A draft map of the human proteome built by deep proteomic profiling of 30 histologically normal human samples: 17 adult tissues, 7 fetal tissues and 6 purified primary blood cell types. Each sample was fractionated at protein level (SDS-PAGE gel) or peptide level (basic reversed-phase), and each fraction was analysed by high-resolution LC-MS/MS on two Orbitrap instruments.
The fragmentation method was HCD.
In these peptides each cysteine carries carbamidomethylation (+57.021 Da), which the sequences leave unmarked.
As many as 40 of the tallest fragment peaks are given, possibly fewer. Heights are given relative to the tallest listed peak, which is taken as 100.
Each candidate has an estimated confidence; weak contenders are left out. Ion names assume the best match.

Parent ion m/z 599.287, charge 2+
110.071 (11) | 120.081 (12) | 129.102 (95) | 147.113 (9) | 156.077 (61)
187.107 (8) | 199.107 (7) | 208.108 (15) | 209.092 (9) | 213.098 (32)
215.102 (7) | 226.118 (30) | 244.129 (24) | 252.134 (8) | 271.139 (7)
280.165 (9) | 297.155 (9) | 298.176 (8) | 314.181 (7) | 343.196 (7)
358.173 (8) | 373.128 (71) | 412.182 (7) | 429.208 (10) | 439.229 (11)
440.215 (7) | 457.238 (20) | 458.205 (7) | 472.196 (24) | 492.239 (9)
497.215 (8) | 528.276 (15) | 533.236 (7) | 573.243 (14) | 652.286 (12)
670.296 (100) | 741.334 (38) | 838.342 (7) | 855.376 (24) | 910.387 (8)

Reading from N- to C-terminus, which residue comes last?
Histidine, symbol H.

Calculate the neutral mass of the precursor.
Multiplying (m/z − 1.00728) by 2 gives a neutral mass of 1196.559 Da.

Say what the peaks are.
156.077 y1+ +H, 213.098 y2+ +G, 373.128 y3+ +C, 472.196 y4+ +V, 573.243 y5+ +T, 670.296 y6+ +P, 741.334 y7+ +A, 855.376 y8+ +N, 492.239 y9++ +K, 215.102 b2+ +VD, 343.196 b3+ +K, 457.238 b4+ +N, 528.276 b5+ +A, 652.286 y6-H2O+, 838.342 y8-NH3+, 439.229 b4-H2O+, 440.215 b4-NH3+, 187.107 a2+, 199.107 int(PT), 244.129 int(DK), 280.165 int(PTV-H2O), 298.176 int(PTV), 314.181 int(KNA), 358.173 int(DKN), 429.208 int(DKNA), 458.205 int(PTVC), 110.071 imm. H

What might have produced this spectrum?
#1 VDKNAPTVCGH 99%

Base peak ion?
At m/z 670.296: y6+, corresponding to the last 6 residues (PTVCGH), charge 1+.

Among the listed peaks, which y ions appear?
y1, y2, y3, y4, y5, y6, y7, y8 and y9.